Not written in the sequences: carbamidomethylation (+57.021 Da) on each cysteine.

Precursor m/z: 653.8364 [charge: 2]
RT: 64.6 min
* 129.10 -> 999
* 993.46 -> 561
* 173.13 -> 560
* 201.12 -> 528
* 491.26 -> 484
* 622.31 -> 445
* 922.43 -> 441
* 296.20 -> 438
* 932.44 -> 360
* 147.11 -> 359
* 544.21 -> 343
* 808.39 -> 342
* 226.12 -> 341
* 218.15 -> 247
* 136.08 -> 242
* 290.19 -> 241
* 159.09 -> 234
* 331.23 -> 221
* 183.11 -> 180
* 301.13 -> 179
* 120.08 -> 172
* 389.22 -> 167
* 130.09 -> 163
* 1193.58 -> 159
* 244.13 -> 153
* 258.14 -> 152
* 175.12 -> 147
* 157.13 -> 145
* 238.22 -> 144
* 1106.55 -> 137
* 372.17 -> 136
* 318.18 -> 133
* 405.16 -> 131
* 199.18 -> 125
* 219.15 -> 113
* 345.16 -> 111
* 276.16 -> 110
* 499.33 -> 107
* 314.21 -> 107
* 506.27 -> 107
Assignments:
  129.10 y1-H2O
  130.09 y1-NH3
  147.11 y1
  159.09 Imm-W
  173.13 a2
  183.11 b2-H2O
  201.12 b2
  218.15 y2
  296.20 b3-H2O
  301.13 internal-NW
  314.21 b3
  331.23 y3
  345.16 internal-CLA
  372.17 internal-ANW
  405.16 internal-MCL
  491.26 y4
  622.31 y5
  808.39 y6
  922.43 y7
  993.46 y8
  1106.55 y9
  1193.58 y10
Proposed peptide: ISLANWMCLAK - 0.99
Elemental formula: C58H95N15O15S2; Calculated mass: 1305.6573 Da; Matched intensity: 68%; Bond coverage: 10 of 10; From protein: Lysozyme C (LYZ, P61626); Protein positions: 41-51; Taxon: Homo sapiens; Measured neutral mass: 1305.658 Da

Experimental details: The specimen is from Homo sapiens. Sample conditions: clinical group: histologically normal; time: adult; material: monocytes; extract: basic reversed-phase peptide fractionation; method: basic reversed-phase fractionation, LTQ Orbitrap Elite; fraction: 06. Acquired with HCD fragmentation.